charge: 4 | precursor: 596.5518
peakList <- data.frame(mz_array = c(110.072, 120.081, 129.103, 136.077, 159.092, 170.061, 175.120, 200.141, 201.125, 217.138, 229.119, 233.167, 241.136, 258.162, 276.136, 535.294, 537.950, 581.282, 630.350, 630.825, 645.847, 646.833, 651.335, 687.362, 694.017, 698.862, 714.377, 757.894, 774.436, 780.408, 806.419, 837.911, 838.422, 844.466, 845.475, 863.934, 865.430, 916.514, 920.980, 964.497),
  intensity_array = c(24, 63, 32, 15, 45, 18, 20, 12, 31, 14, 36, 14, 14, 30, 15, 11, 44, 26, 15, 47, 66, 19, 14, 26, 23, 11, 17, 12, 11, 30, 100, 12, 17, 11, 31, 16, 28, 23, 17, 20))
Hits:
  WVEELDPSHPVRASFEETVR (high, 90%)
Modifications: none | Chemical formula: C106H159N29O34 | Theoretical neutral mass: 2382.1604 Da | Matched intensity: 49% | Backbone bonds with an ion: 6 of 19 | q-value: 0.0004
Ion assignments: 110.072: imm H; 120.081: imm F; 159.092: imm W; 175.120: y1; 201.125: internal TV; 229.119: internal VE; 258.162: a2; 537.950: y14^3; 645.847: y11^2; 714.377: y12^2; 757.894: y13^2; 806.419: y14^2; 863.934: y15^2

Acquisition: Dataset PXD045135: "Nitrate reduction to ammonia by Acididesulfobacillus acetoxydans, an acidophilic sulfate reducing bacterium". Biological source: Acididesulfobacillus acetoxydans. The peptides result from digestion with trypsin. Fragment spectra were generated by HCD and measured on Orbitrap Exploris 480.